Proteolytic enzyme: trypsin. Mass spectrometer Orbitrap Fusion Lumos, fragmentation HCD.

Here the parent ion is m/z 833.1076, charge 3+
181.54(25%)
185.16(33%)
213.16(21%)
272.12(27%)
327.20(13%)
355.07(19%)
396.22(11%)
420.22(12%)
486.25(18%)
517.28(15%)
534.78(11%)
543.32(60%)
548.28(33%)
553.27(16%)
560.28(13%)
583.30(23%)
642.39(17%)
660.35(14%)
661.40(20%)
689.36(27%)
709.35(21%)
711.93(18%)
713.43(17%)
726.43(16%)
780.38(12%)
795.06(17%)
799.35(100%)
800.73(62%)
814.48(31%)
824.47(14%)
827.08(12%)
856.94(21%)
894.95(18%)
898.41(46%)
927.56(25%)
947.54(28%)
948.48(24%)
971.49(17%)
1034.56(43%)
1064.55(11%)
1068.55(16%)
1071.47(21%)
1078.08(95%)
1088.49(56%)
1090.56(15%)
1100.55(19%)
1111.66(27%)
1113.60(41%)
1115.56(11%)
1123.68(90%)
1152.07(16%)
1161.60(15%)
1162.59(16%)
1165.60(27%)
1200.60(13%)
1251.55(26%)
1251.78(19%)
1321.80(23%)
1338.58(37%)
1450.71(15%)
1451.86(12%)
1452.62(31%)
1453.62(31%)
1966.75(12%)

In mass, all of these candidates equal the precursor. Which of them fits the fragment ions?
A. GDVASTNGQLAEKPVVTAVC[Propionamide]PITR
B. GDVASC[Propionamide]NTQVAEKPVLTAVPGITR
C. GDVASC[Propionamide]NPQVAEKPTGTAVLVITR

Answer: B
Matched b and y ions by option: 5 for A, 14 for B and 5 for C.

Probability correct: 90%
What each peak is:
m/z 543.32: y5
m/z 642.39: y6
m/z 713.43: y7
m/z 814.48: y8
m/z 927.56: y9
m/z 1123.68: y11
m/z 1251.78: y12
m/z 1451.86: y14
m/z 726.43: y14(2+)
m/z 947.54: y18(2+)
m/z 1034.56: y19(2+)
m/z 1078.08: y20(2+)
m/z 1113.60: y21(2+)
m/z 272.12: b3